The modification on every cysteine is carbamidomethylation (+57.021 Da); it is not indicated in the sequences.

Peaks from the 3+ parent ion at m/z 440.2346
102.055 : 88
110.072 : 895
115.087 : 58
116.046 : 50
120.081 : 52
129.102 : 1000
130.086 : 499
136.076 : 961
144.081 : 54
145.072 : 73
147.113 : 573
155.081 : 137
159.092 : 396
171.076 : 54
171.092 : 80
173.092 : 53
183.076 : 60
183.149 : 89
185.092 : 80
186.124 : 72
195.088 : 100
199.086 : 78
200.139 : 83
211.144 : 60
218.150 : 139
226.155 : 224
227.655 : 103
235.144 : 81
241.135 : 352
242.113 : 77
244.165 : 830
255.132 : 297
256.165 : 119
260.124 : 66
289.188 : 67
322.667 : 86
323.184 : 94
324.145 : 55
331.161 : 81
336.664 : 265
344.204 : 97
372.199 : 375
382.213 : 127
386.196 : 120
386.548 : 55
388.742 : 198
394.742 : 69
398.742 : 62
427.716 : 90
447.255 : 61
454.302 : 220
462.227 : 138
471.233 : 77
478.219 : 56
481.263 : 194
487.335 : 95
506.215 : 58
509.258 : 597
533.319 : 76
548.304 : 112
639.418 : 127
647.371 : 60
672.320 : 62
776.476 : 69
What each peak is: 147.113 = y1, 218.150 = y2, 289.188 = y3, 447.255 = y5, 548.304 = y6, 647.371 = y7, 372.199 = b4, 509.258 = b5, 255.132 = b5++, 672.320 = b6, 336.664 = b6++, 386.196 = b7++, 129.102 = y1-H2O, 130.086 = y1-NH3, 200.139 = y2-H2O, 427.716 = b8-H2O++, 471.233 = b9-H2O++, 344.204 = a4, 481.263 = a5, 195.088 = int GH, 242.113 = int TSA-H2O, 260.124 = int TSA, 331.161 = int TSAA, 110.072 = immonium H, 136.076 = immonium Y
Peptide call: RASGHYVTSAAAK, 99%
PTMs: none
Formula: C56H91N19O18
Calculated monoisotopic mass: 1317.6789 Da
Precursor error: +2.3 ppm
Protein's organism: Mus musculus
Residues the ladder does not order: R1-G4, S9-A10

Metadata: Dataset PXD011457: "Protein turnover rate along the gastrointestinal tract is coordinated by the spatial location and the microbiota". The biological source of the sample is Mus musculus. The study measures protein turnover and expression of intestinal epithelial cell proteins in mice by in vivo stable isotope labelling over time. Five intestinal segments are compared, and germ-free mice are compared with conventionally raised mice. Conditions of this sample: fraction: SAX fraction pH 11. Protein cleavage by trypsin. MS/MS fragmentation: HCD.